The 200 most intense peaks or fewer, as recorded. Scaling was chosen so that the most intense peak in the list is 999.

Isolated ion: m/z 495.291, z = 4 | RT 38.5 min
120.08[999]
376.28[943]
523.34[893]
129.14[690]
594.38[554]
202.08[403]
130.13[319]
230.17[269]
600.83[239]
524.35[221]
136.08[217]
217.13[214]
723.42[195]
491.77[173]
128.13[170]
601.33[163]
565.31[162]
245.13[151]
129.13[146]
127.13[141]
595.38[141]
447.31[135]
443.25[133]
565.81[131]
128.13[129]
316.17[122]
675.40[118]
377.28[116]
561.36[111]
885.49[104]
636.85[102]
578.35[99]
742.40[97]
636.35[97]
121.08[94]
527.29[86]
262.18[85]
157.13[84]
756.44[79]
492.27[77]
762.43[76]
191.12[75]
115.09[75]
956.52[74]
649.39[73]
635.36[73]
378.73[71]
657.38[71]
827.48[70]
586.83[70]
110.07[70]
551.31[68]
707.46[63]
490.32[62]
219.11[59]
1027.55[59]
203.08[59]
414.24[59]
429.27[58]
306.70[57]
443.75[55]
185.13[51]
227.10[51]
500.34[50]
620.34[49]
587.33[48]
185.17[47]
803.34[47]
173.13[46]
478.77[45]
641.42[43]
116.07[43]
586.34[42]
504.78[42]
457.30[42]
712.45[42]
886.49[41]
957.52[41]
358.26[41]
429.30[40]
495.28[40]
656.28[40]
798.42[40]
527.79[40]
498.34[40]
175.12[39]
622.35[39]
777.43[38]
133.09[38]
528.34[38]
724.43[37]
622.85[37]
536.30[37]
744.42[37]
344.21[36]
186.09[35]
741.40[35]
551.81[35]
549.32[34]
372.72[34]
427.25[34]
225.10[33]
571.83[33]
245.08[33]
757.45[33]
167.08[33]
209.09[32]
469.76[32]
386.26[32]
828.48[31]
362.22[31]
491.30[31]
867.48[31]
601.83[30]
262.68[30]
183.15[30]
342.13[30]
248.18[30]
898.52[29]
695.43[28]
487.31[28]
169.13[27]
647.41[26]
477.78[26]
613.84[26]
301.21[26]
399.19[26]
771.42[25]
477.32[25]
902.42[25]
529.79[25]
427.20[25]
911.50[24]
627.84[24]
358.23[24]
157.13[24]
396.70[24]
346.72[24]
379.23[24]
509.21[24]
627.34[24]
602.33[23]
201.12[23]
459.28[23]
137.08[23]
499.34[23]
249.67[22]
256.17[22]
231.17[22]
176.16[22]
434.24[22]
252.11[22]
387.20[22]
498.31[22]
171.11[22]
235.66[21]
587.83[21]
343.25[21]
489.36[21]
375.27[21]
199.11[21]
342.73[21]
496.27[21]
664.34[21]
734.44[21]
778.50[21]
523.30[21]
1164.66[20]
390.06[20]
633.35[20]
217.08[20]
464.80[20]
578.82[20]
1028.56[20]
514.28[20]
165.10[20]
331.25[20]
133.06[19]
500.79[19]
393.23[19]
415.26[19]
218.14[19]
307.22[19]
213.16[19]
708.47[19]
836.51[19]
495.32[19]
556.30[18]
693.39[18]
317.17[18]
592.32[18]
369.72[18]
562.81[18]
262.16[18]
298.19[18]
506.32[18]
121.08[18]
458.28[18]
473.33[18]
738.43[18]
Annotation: 376.28 y1 +K[TMT6plex] | 523.34 y2 +F | 262.18 y2^2 | 594.38 y3 +A | 707.46 y4 +L | 778.50 y5 +A | 358.26 b1 +[TMT6plex]-K | 641.42 b4 +PSV | 756.44 b5 +D | 378.73 b5^2 | 885.49 b6 +E | 443.25 b6^2 | 491.77 b7^2 +P | 565.31 b8^2 +F | 600.83 b9^2 +A | 636.35 b10^2 +A | 506.32 y2-NH3 | 738.43 b5-H2O | 369.72 b5-H2O^2 | 867.48 b6-H2O | 434.24 b6-H2O^2 | 556.30 b8-H2O^2 | 627.34 b10-H2O^2 | 157.13 internal AL-CO | 185.13 internal AL | 191.12 internal FA-CO | 199.11 internal EP-CO | 209.09 internal EP-H2O | 217.08 internal DE-CO | 217.13 internal PF-CO | 219.11 internal FA | 227.10 internal EP | 245.08 internal DE | 245.13 internal PF | 256.17 internal AAL | 316.17 internal PFA | 342.13 internal DEP | 387.20 internal PFAA | 399.19 internal PSVD | 120.08 immonium F | 230.17 intact tag | 127.13 tag reporter | 128.13 tag reporter | 128.13 tag reporter | 129.13 tag reporter | 129.14 tag reporter | 130.13 tag reporter | 121.08 immonium F+i | 218.14 internal PF-CO+i | 231.17 intact tag+i | 262.68 y2^2+i | 317.17 internal PFA+i | 377.28 y1+i | 379.23 b5^2+i | 443.75 b6^2+i | 492.27 b7^2+i | 524.35 y2+i | 565.81 b8^2+i | 595.38 y3+i | 601.33 b9^2+i | 601.83 b9^2+2i | 602.33 b9^2+3i | 627.84 b10-H2O^2+i | 636.85 b10^2+i | 708.47 y4+i | 757.45 b5+i | 886.49 b6+i
Sequence: [TMT6plex]-KPSVDEPFAALAFK[TMT6plex] - low, 60%; K[TMT6plex]PSVDEPFAALAFK[TMT6plex] - very low, 35%
The doubt is over which residue is modified.
Protein match: Elongation factor G (fusA, A0A411DNN3); Location: 314-327

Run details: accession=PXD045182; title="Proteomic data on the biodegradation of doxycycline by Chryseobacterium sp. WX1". Sample from Chryseobacterium sp. P567. Sample details: strain: WX1; material: cells; time: 24 h; medium: doxycycline degradation medium. Digest: trypsin. The mass spectrometer used was Orbitrap Exploris 480, with HCD as the fragmentation method.